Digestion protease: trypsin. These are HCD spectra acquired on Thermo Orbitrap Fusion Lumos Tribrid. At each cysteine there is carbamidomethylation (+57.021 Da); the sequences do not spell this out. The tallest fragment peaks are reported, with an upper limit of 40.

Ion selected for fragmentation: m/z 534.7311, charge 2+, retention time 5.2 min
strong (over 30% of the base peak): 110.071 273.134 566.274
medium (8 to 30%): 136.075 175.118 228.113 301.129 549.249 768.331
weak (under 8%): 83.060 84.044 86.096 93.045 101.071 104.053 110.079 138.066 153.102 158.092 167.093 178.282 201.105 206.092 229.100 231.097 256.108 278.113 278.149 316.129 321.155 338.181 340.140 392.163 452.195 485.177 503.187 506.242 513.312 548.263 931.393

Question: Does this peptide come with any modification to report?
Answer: No, nothing to report.

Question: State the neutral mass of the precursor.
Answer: A neutral mass of 1067.448 Da follows from (m/z − 1.00728) × 2.

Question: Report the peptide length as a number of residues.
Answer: 8 residues.

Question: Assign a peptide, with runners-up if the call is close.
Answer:
1. HYSDPMYR (confidence 99%)

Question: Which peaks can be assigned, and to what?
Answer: 175.118 y1 +R | 338.181 y2 +Y | 566.274 y4 +PM | 768.331 y6 +SD | 931.393 y7 +Y | 301.129 b2 +HY | 503.187 b4 +SD | 158.092 y1-NH3 | 321.155 y2-NH3 | 452.195 y3-NH3 | 548.263 y4-H2O | 549.249 y4-NH3 | 485.177 b4-H2O | 273.134 a2 | 201.105 int(PM-CO) | 229.100 int(PM) | 392.163 int(PMY) | 104.053 imm(M) | 110.071 imm(H) | 136.075 imm(Y)

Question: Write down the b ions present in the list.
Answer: b2 and b4.

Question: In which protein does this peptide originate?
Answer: Thrombospondin-1 (THBS1, P07996), residues 668 to 675.